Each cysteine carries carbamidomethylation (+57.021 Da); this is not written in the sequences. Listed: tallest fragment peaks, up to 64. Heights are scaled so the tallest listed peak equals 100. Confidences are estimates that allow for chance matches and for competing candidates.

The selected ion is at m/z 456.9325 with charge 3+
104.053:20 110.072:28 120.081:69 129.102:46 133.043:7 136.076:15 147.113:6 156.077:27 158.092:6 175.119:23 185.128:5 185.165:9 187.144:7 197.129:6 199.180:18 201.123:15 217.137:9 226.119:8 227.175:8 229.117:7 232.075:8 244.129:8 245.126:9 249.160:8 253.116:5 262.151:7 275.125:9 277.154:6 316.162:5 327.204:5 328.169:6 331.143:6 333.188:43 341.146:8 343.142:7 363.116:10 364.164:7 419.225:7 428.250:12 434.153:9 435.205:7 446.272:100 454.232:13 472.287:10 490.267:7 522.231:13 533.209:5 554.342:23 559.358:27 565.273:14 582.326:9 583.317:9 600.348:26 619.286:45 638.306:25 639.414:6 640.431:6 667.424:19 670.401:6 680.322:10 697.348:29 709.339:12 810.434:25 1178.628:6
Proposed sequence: DLKPENLLLASR [0.99]
Modifications: none; Theoretical neutral mass: 1367.7773 Da; Precursor error: -1.2 ppm; Share of listed intensity explained: 34%; Backbone bonds with an ion: 7 of 11; Observed mass: 1367.776 Da; Residues the ladder does not order: D1-L2, K3-N6
Assignments:
  175.12 y1
  262.15 y2
  333.19 y3
  446.27 y4
  559.36 y5
  229.12 b2
  697.35 b6
  810.43 b7
  158.09 y1-NH3
  245.13 y2-NH3
  316.16 y3-NH3
  680.32 b6-NH3
  201.12 a2
  341.15 internal-PEN
  454.23 internal-PENL

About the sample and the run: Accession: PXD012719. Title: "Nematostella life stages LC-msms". Taxon: Nematostella vectensis. Protease: trypsin. MS instrument: Q Exactive. Where isotope peaks gave a fragment's charge, it was converted to its singly charged m/z.